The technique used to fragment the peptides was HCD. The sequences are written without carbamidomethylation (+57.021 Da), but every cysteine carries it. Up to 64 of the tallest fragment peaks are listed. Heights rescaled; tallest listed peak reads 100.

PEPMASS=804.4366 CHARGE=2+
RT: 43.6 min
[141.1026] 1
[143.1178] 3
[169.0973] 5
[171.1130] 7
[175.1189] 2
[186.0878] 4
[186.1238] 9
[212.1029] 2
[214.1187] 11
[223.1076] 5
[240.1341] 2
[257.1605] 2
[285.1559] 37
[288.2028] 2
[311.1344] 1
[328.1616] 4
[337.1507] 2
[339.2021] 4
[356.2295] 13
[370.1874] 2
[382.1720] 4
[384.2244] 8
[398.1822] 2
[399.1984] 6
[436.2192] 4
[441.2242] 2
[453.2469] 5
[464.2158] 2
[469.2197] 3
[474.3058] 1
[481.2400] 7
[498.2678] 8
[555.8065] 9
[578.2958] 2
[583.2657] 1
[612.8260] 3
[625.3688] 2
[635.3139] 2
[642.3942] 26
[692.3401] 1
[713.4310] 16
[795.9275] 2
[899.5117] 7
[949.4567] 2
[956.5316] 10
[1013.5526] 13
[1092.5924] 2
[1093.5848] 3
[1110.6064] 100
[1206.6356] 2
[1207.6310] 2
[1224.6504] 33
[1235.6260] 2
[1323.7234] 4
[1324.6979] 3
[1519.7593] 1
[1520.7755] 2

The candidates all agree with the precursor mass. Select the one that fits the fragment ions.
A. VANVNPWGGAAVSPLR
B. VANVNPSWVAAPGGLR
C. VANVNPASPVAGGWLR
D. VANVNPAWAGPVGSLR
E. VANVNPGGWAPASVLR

Result: E, VANVNPGGWAPASVLR.

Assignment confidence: 99%
Assignments:
- 141.10: int AP-CO
- 143.12: a2
- 169.10: int AP
- 171.11: b2
- 175.12: y1
- 186.09: int AN
- 186.12: int NV-CO
- 212.10: int NP
- 214.12: int NV
- 240.13: int APA
- 257.16: a3
- 285.16: b3
- 288.20: y2
- 328.16: int NVN
- 356.23: a4
- 384.22: b4
- 398.18: int PGGW
- 399.20: int ANVN
- 469.22: int PGGWA
- 474.31: y4
- 481.24: b5-NH3
- 498.27: b5
- 555.81: y11(2+)
- 578.30: b6-NH3
- 612.83: y12(2+)
- 625.37: y6-NH3
- 635.31: b7-NH3
- 642.39: y6
- 692.34: b8-NH3
- 713.43: y7
- 795.93: p-NH3(2+)
- 899.51: y8
- 949.46: b10-NH3
- 956.53: y9
- 1013.55: y10
- 1092.59: y11-H2O
- 1093.58: y11-NH3
- 1110.61: y11
- 1206.64: y12-H2O
- 1207.63: y12-NH3
- 1224.65: y12
- 1323.72: y13